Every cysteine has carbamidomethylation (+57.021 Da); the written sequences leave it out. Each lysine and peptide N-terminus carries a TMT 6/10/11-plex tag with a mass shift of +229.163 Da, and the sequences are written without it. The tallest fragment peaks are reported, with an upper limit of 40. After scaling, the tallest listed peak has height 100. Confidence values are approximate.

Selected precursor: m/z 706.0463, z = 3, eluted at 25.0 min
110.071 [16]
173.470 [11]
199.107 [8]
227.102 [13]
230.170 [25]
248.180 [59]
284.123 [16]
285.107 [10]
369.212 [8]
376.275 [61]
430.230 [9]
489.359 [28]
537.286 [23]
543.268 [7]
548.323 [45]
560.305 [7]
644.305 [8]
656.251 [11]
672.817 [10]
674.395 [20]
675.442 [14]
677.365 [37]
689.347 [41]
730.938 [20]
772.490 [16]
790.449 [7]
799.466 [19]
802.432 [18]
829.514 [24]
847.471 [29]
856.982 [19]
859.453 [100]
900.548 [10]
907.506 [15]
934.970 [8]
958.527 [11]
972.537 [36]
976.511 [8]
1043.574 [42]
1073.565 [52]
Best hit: AVCEIGIAPEGLEGDK [0.99]
PTMs: only the fixed ones
Formula: C86[13C]8H156N20[15N]2O30S
Calculated monoisotopic mass: 2115.1288 Da
Mass error: -5.5 ppm
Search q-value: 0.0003
Organism: Chaetomium thermophilum
Precursor neutral mass: 2115.117 Da
Explained peaks: 199.107 [int PE-CO], 227.102 [int PE], 230.170 [intact tag], 284.123 [int PEG], 376.275 [y_1], 537.286 [y_8 2+], 548.323 [y_3], 560.305 [b_3], 677.365 [y_4], 689.347 [b_4], 790.449 [y_5], 802.432 [b_5], 847.471 [y_6], 859.453 [b_6], 972.537 [b_7], 976.511 [y_7], 1043.574 [b_8], 1073.565 [y_8]

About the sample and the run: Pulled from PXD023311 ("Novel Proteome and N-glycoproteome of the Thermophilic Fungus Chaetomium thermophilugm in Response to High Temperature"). Species of origin: Thermochaetoides thermophila. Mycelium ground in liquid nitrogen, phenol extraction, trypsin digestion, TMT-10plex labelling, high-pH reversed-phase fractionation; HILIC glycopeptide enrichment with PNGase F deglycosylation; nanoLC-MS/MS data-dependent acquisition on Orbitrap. The sample: strain: CGMCC 3.17990; material: mycelium; medium: CCM medium; time: 3 days growth; temperature: 30, 50 and 55 °C mixed in one TMT set; fraction: 7. Proteolysis: trypsin. The peptide ions were fragmented by HCD; the mass spectrometer was Q Exactive Plus.